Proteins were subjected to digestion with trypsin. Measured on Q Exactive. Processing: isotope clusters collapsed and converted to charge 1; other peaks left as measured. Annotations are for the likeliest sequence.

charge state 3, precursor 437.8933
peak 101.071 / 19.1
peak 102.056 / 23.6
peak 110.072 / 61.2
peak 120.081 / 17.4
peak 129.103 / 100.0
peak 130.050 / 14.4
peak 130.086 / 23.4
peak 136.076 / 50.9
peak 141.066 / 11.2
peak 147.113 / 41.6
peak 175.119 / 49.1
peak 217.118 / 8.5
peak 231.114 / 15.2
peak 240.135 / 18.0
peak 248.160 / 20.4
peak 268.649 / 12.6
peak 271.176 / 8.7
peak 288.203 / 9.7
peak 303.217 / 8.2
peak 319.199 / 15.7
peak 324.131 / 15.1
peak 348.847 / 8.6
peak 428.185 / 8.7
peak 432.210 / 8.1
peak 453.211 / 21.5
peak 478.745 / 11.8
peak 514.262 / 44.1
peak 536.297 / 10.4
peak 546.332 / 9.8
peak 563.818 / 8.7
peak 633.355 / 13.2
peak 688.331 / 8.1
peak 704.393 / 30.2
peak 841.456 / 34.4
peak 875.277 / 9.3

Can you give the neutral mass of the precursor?
The neutral mass is 1310.658 Da, from (m/z − 1.00728) × 3.

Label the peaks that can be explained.
m/z 147.113: y1 +K
m/z 248.160: y2 +T
m/z 319.199: y3 +A
m/z 546.332: y5 +NL
m/z 633.355: y6 +S
m/z 704.393: y7 +A
m/z 841.456: y8 +H
m/z 478.745: y9^2 +D
m/z 514.262: y10^2 +A
m/z 129.103: y1-H2O
m/z 130.086: y1-NH3
m/z 453.211: b5-H2O
m/z 101.071: a1
m/z 432.210: parent-NH3^3
m/z 324.131: internal ADH
m/z 110.072: immonium H

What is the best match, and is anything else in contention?
QGVADHASNLATK
P(correct): 0.99

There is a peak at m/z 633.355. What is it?
The signal at m/z 633.355 corresponds to y6, namely the last 6 residues (SNLATK), charge 1+.

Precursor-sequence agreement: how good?
The calculated m/z is 437.8932, so the error is +0.1 ppm.

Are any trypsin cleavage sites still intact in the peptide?
None present.